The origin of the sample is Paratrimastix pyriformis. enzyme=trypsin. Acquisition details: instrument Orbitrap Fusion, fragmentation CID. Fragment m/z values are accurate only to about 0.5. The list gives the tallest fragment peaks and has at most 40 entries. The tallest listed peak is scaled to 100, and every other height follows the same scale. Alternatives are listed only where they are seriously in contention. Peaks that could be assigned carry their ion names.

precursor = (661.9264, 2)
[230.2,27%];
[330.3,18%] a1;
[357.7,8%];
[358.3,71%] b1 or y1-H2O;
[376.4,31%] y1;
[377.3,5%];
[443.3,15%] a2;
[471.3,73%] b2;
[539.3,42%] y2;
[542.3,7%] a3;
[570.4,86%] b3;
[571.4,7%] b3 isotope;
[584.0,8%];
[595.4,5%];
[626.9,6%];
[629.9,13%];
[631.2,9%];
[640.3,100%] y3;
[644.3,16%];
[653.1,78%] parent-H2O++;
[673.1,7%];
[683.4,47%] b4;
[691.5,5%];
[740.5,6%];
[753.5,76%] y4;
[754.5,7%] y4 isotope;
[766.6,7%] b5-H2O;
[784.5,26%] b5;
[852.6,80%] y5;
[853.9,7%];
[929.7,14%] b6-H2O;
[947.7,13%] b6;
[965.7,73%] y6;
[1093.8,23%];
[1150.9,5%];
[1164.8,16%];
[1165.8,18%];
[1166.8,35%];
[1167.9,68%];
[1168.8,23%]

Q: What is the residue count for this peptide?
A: The peptide has 7 residues.

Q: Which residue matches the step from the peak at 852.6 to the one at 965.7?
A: The gap is 113.1, which matches leucine or isoleucine (L/I), residue mass 113.1.

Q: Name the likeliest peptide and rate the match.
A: [TMT6plex]-QIVLTYK[TMT6plex]
Reliability: very strong

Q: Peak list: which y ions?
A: y1, y2, y3, y4, y5 and y6.

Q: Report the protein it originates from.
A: CBS domain-containing protein (PAPYR_13474, A0ABQ8U091), residues 116 to 122.